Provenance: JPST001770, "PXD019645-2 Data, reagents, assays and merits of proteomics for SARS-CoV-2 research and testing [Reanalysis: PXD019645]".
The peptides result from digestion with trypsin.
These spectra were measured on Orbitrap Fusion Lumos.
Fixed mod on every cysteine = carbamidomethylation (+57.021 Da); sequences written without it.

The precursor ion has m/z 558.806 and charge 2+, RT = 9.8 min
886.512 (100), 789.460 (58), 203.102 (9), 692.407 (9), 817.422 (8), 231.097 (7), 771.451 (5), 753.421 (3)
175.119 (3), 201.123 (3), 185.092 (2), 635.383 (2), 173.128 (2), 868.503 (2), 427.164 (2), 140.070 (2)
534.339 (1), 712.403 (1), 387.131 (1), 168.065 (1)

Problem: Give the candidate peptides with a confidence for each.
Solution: TEPPGTFLVR, 0.99

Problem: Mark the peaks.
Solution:
y1: 175.119
a2: 203.102
b2: 231.097
y4: 534.339
y5: 635.383
y6: 692.407
y7-H2O: 771.451
y7: 789.460
y8-H2O: 868.503
y8: 886.512

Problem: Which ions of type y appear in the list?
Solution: y1, y4, y5, y6, y7 and y8.

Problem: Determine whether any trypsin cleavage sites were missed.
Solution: Count: 0.

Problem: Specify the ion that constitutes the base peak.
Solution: m/z 886.512 is assigned as y8, that is, the last 8 residues (PPGTFLVR), charge 1+.

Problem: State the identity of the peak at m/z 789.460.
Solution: Peak m/z 789.460 -> y7: the last 7 residues (PGTFLVR), charge 1+.